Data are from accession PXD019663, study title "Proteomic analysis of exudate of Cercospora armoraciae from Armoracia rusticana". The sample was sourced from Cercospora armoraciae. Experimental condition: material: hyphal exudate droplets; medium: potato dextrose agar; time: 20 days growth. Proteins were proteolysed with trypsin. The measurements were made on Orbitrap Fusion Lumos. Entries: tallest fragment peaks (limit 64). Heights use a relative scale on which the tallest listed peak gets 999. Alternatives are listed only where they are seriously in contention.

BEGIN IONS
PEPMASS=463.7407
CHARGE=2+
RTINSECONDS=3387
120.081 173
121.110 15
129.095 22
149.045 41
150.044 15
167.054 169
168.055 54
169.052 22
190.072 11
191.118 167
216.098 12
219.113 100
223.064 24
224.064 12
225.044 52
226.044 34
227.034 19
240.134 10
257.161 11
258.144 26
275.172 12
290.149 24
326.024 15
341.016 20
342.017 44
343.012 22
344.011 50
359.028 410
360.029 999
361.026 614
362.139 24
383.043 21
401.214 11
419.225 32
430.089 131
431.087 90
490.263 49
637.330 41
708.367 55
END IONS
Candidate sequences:
- AFAFAGSQK | 0.90
Mods: none | Chemical formula: C43H63N11O12 | Calculated monoisotopic mass: 925.4658 Da | Share of listed intensity explained: 19% | Bond coverage: 5 of 8 | Observed mass: 925.467 Da | Residues whose order the peaks leave open: A1-F2, G6-S7, Q8-K9
Explained peaks:
275.172 y2
419.225 y4
490.263 y5
637.330 y6
708.367 y7
219.113 b2
290.149 b3
257.161 y2-H2O
258.144 y2-NH3
401.214 y4-H2O
191.118 a2
120.081 Imm-F